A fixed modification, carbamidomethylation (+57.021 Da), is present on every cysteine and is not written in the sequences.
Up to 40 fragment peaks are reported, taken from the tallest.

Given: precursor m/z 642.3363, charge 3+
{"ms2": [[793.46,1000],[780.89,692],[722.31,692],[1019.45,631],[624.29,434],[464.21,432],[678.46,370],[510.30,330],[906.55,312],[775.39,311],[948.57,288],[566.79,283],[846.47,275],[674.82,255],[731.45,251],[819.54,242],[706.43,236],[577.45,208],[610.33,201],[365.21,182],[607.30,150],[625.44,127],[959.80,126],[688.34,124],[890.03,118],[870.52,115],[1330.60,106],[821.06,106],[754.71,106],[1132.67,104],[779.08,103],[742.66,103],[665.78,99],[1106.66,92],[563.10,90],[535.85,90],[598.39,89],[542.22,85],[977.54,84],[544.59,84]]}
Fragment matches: 365.21 is y3 | 464.21 is y4 | 577.45 is y5 | 678.46 is y6 | 793.46 is y7 | 906.55 is y8 | 977.54 is y9 | 1106.66 is y10 | 610.33 is y11(2+) | 607.30 is b6 | 706.43 is b7 | 819.54 is b8 | 948.57 is b9 | 1019.45 is b10 | 510.30 is b10(2+) | 1132.67 is b11 | 566.79 is b11(2+) | 624.29 is b12(2+) | 674.82 is b13(2+) | 731.45 is b14(2+) | 780.89 is b15(2+) | 846.47 is b16(2+) | 890.03 is b17(2+) | 688.34 is b7-H2O | 665.78 is b13-H2O(2+) | 722.31 is b14-H2O(2+)
Candidate: YGAVDTVIEAIDTIVMSK
Reliability: 0.99
Alternatives: none in contention
Mods: none; Formula: C85H141N19O29S; Monoisotopic mass: 1923.9863 Da; Matched intensity: 83%; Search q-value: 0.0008; Protein match: Ribitol-5-phosphate cytidylyltransferase 2 (tarI2, P65176); Location: 132-149; Precursor neutral mass: 1923.987 Da

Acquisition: organism=Staphylococcus aureus subsp. aureus str. Newman. Recorded for this sample: strain: Newman; material: cells; medium: chemically defined medium without methionine; treatment: methionine addition after methionine deprivation; dose: 10 mM methionine. Enzymatic digestion was performed using trypsin. Expect fragment mass errors of up to 0.5 m/z.